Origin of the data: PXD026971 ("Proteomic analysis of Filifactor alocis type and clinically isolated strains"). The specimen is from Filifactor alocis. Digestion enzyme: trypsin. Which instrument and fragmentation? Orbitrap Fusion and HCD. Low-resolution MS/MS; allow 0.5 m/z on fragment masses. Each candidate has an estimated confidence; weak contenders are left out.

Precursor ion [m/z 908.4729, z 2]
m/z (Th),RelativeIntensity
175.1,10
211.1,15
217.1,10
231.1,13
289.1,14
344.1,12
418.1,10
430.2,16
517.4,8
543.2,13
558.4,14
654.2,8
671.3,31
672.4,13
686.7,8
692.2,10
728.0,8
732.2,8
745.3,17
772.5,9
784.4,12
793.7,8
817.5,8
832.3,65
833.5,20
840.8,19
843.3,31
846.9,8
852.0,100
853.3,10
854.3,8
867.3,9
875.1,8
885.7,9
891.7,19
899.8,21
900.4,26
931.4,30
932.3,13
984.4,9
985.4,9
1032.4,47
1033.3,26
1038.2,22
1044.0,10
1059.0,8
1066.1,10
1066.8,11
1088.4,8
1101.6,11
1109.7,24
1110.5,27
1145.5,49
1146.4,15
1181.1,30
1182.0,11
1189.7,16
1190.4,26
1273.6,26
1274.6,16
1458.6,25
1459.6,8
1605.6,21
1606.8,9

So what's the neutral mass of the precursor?
1814.931 Da = 2 × (m/z − 1.00728).

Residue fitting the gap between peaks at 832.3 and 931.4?
The spacing comes out at 99.1. That corresponds to valine (V), residue mass 99.1.

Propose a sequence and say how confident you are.
IPFGQQLTVSNNVENR [0.99]

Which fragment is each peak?
y1 175.1
b2 211.1
y2 289.1
y3 418.1
b5 543.2
b6-NH3 654.2
b6 671.3
b6 13C 672.4
y6 745.3
b7 784.4
y7 832.3
y7 13C 833.5
y15²⁺ 852.0
b8-H2O 867.3
y8 931.4
y8 13C 932.3
b9 984.4
y9 1032.4
y9 13C 1033.3
y10 1145.5
y10 13C 1146.4
y11 1273.6
y11 13C 1274.6
y13 1458.6
y13 13C 1459.6
y14 1605.6
y14 13C 1606.8

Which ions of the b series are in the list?
b2, b5, b6, b7 and b9.

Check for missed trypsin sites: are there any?
The peptide contains none.